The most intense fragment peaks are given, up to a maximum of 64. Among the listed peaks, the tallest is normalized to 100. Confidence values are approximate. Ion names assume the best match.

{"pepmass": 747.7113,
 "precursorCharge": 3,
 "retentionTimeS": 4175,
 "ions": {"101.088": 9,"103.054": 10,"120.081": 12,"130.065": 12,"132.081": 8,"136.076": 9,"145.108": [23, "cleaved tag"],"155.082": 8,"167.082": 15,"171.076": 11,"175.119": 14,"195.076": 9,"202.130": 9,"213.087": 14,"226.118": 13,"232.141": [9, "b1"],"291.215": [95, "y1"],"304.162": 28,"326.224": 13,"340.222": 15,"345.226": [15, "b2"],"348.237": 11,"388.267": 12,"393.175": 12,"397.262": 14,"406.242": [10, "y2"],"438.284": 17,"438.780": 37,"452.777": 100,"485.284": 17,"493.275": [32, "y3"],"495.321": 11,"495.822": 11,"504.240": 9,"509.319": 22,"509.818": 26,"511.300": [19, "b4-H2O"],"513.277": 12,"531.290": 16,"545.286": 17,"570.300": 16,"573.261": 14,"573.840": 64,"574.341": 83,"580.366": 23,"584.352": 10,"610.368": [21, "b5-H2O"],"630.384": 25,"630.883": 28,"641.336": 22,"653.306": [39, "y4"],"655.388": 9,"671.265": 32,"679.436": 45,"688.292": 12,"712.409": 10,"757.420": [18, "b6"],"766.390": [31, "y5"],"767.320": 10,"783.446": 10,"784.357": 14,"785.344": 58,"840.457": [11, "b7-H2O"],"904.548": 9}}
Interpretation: (+144.10)-SLPSVETLGC(+57.02)TSVIC(+57.02)SDK(+144.10)
Certainty: 90%
Monoisotopic mass: 2240.1272 Da; Mass error: -6.7 ppm; Bonds covered: 8 of 17; Measured neutral mass: 2240.112 Da

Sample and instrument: Organism: Homo sapiens. Experimental condition: material: brain vessel tissue; groups in itraq mix: control and three intracranial aneurysm subgroups (pooled). Protein digestion was performed with trypsin. Instrument and fragmentation method: LTQ Orbitrap, HCD.